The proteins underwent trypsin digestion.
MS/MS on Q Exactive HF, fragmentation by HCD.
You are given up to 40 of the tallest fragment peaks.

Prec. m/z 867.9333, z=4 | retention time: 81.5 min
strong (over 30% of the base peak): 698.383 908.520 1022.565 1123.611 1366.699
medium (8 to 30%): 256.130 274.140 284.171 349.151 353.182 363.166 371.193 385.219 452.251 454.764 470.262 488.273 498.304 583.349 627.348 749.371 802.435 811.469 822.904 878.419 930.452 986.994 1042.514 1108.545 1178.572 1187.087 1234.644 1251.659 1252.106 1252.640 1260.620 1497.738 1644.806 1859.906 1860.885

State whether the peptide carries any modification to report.
Modifications to report: none.

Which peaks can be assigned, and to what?
256.130 = internal SSV-18, 274.140 = internal SSV, 284.171 = y2, 349.151 = internal NSF, 363.166 = internal SQF, 371.193 = b4-18, 385.219 = y3, 454.764 = y8^2, 470.262 = b5-18, 488.273 = b5, 498.304 = y4, 583.349 = b6-18, 627.348 = y5, 698.383 = y6, 749.371 = y13^2, 802.435 = b8, 811.469 = y7, 822.904 = y14^2, 878.419 = y15-17^2, 908.520 = y8, 930.452 = y16^2, 986.994 = y17^2, 1022.565 = y9, 1042.514 = y18-17^2, 1123.611 = y10, 1178.572 = y21-17^2, 1187.087 = y21^2, 1234.644 = y11-17, 1251.659 = y11, 1252.106 = y22-17^2, 1260.620 = y22^2, 1366.699 = y12, 1497.738 = y13, 1644.806 = y14, 1859.906 = y16

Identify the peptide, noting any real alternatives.
TLSSVINSFFGTNQLSQFMDQTNPLAEITHK [0.99]

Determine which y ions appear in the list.
y2, y3, y4, y5, y6, y7, y8, y9, y10, y11, y12, y13, y14, y16, y17, y21 and y22.

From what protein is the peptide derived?
DNA-directed RNA polymerase subunit beta (rpoB, A0ABY0U2M5, Maribacter dokdonensis), residues 457 to 487 (other genes whose proteins hold it: 1).

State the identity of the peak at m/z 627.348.
The annotation at m/z 627.348 is y5, which stands for the last 5 residues (EITHK), charge 1+.